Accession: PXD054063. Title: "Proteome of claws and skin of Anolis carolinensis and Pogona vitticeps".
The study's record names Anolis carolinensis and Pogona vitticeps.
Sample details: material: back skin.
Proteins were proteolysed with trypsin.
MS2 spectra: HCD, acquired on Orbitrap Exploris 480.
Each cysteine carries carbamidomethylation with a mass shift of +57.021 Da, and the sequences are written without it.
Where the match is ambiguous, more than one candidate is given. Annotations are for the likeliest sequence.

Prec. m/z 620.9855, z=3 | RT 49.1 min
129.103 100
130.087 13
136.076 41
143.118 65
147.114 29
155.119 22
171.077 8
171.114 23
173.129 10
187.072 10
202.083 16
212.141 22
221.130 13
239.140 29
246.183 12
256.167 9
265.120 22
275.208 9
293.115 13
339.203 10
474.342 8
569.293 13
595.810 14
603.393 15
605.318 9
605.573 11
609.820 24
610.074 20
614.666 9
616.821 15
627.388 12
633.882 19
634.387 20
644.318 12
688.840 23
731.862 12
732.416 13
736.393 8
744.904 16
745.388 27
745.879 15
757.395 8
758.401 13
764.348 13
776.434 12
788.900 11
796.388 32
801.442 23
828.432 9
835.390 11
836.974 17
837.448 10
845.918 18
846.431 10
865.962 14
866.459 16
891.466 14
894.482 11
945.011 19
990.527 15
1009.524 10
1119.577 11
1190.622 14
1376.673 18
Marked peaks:
- y(1)-H2O, 129.103
- y(1)-NH3, 130.087
- a(2), 143.118
- y(1), 147.114
- b(2), 171.114
- y(2), 246.183
- y(10)++, 595.810
- y(12)++, 688.840
- y(13)++, 745.388
- y(6), 776.434
- y(14)++, 788.900
- y(15)++, 845.918
- y(7), 891.466
- y(8), 990.527
- y(9), 1119.577
- y(10), 1190.622
- y(12), 1376.673
Candidate sequences:
1. AVNSLGEAEVDCKLEVK, 99%
Calculated monoisotopic mass: 1859.9299 Da
Error: +2.6 ppm
Matched intensity: 37%
Cleavages seen: 11 of 16
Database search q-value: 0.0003
Protein's organism: Pogona vitticeps
Stretches of unproven order: A1-V2, G6-E7, C12-E15